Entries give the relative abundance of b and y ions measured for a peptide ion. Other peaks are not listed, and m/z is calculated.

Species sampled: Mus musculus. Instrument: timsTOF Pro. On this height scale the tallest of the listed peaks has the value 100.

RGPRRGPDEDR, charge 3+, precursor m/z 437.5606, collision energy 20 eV
  312.196=35 [b5^2]
  419.188=41 [y3]
  446.747=31 [b8^2]
  511.268=60 [b9^2]
  534.215=40 [y4]
  549.276=44 [y9^2]
  568.781=100 [b10^2]
  577.787=34 [y10^2]
  631.268=12 [y5]
  688.290=49 [y6]

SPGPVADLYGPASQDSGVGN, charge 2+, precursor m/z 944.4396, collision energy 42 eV
  346.172=53 [y4]
  509.272=100 [b6]
  624.299=82 [b7]
  676.290=68 [y7]
  763.322=79 [y8]
  834.359=97 [y9]
  900.446=16 [b9]
  931.412=82 [y10]
  988.433=61 [y11]

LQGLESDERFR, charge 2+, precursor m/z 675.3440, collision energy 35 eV
  299.171=43 [b3]
  478.288=67 [y3]
  607.331=40 [y4]
  628.330=61 [b6]
  743.357=37 [b7]
  809.390=94 [y6]
  938.433=74 [y7]
  1028.501=100 [b9]
  1051.517=11 [y8]

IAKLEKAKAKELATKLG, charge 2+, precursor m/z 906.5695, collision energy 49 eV
  313.223=84 [b3]
  317.218=72 [y3]
  426.307=100 [b4]
  489.303=74 [y5]
  602.387=82 [y6]
  683.445=59 [b6]
  731.430=37 [y7]
  754.482=51 [b7]
  859.525=41 [y8]
  882.577=99 [b8]
  953.614=96 [b9]
  1058.657=43 [y10]

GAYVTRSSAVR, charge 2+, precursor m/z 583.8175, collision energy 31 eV
  391.198=43 [b4]
  432.257=38 [y4]
  492.245=22 [b5]
  519.289=70 [y5]
  648.346=31 [b6]
  735.378=44 [b7]
  776.437=31 [y7]
  875.506=54 [y8]
  893.448=10 [b9]
  992.516=100 [b10]

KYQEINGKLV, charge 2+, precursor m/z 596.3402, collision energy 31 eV
  359.265=59 [y3]
  416.287=66 [y4]
  420.224=47 [b3]
  530.330=68 [y5]
  549.267=74 [b4]
  643.414=67 [y6]
  662.351=62 [b5]
  772.456=52 [y7]
  776.394=11 [b6]
  833.415=88 [b7]
  900.515=18 [y8]
  961.510=100 [b8]
  1063.578=55 [y9]